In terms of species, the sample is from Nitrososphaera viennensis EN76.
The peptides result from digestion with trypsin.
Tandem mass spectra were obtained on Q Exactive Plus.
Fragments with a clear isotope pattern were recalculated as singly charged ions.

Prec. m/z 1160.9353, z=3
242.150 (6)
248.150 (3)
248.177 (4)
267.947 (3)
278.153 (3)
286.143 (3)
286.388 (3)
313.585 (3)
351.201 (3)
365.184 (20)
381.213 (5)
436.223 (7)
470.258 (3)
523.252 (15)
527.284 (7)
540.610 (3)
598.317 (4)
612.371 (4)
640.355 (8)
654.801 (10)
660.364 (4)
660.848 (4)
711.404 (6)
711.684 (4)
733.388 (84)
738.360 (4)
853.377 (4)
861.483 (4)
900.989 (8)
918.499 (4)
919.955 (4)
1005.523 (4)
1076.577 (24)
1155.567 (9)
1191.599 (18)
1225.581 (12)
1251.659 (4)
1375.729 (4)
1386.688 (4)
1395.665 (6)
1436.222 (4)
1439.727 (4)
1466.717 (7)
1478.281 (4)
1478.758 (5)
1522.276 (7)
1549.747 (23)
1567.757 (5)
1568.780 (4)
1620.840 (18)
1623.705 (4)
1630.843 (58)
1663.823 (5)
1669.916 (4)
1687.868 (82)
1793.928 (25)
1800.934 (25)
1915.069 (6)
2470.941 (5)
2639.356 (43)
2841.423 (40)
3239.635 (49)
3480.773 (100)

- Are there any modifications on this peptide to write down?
  Nope.

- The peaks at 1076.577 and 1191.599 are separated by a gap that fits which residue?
  Spacing 115.022 -> aspartate (D), residue mass 115.027.

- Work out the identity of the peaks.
  3480.773: parent; 733.388: y7; 1687.868: y17; 1630.843: y16; 3239.635: y32; 2639.356: y26; 2841.423: y28; 1800.934: y18; 1793.928: b18; 1076.577: y11; 1549.747: b16-H2O; 365.184: y3; 1191.599: y12; 523.252: y5; 1225.581: b12; 640.355: b7; 900.989: y18++; 527.284: b6; 436.223: y4; 1466.717: b15; 711.404: b8; 1395.665: b14; 242.150: b3; 1567.757: b16; 1005.523: y10; 918.499: y9; 1251.659: y25++; 861.483: y8; 612.371: a7; 470.258: internal-PTSLA; 278.153: y2

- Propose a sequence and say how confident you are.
  AGIPTSLAMHDMGLATIIGPVDKDASGKPLSASMK
Conf.: 0.99

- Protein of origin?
  Transcription initiation factor IIB (tfb1, A0A060HC45), residues 63 to 97.

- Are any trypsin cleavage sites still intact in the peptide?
  Yes: after K23 (1 in all).